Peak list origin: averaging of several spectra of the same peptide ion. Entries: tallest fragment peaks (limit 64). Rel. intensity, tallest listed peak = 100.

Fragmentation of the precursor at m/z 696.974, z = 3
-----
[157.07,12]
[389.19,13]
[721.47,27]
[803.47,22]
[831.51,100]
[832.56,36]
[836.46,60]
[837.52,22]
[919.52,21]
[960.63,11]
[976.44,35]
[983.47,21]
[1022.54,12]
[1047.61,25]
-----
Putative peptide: RMTAIEEM(+15.99)AGM(+15.99)DVLC(+57.02)SDK [fairly confident]
Chemical formula: C82H141N23O32S4
Calculated mass: 2087.8996 Da
Fragment assignments: 389.19 b3, 721.47 y6, 803.47 a7, 831.51 b7, 832.56 b7 13C, 836.46 y7, 837.52 y7 13C, 960.63 b8-H2O, 983.47 y8, 1022.54 y9-H2O

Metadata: The origin of the sample is Zea mays. The method of fragmentation was HCD. The fragment scans are low resolution (about ±0.5 m/z).